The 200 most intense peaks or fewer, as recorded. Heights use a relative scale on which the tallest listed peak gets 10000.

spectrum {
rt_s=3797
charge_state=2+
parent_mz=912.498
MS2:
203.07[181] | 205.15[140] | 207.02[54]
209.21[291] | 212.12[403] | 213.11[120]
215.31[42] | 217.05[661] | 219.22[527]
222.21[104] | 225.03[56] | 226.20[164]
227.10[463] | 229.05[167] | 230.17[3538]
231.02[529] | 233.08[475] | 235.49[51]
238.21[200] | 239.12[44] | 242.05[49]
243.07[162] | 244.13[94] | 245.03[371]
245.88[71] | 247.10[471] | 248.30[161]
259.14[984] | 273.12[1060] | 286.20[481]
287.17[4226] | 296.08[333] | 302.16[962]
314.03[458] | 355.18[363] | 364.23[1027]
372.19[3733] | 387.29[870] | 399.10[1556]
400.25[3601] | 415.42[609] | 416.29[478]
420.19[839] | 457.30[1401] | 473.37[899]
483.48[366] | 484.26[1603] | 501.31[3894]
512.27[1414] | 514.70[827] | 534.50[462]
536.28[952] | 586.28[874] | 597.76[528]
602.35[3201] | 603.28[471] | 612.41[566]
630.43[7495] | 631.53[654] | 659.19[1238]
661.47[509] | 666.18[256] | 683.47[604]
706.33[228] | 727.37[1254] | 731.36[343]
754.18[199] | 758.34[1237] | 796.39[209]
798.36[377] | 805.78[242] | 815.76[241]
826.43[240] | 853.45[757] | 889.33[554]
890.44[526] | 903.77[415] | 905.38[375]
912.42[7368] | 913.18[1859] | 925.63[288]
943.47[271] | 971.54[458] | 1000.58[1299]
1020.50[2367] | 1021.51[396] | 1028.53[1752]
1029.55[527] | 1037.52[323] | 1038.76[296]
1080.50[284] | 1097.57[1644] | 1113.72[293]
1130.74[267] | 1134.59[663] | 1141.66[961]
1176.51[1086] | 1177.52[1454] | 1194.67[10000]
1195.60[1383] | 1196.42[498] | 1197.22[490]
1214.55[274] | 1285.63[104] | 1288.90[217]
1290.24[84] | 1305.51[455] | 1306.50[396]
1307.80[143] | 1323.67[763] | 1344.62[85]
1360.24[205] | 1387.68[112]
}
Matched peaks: y4 at 536.28, y5 +F at 683.47, y6 +I at 796.39, y7 +G at 853.45, y8 +F at 1000.58, y9 +P at 1097.57, y10 +P at 1194.67, y10^2+ at 597.76, y11 +E at 1323.67, b1 +(+229.16)-G at 287.17, b2 +I at 400.25, b3 +T at 501.31, b4 +E at 630.43, b5 +P at 727.37, b7 +PF at 971.54, b8 +G at 1028.53, b9 +I at 1141.66, y2-NH3 at 273.12, y3-NH3 at 420.19, y9-NH3 at 1080.50, y10-H2O at 1176.51, y10-NH3 at 1177.52, b3-NH3 at 484.26, b4-H2O at 612.41, a1 at 259.14, a2 at 372.19, a3 at 473.37, a4 at 602.35, b4 13C at 631.53, b8 13C at 1029.55, y10 13C at 1195.60
Peptide: (+229.16)-GITEPPFGIFVFDR (confidence 99%)
PTMs: a TMT 6/10/11-plex tag on the N-terminus
Theoretical neutral mass: 1822.9821 Da
Matched intensity: 56%
Backbone bonds with an ion: 10 of 13
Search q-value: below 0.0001
Taxon: Mus musculus
Observed mass: 1822.981 Da

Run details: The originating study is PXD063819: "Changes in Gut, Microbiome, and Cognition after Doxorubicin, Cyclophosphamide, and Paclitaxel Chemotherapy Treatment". This sample is of Mus musculus origin. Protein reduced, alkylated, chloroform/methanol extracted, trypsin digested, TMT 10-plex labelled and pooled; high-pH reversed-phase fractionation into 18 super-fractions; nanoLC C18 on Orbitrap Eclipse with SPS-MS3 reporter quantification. Proteins were proteolysed with trypsin. Acquisition was done on Orbitrap Eclipse. Low-resolution MS/MS; allow 0.5 m/z on fragment masses.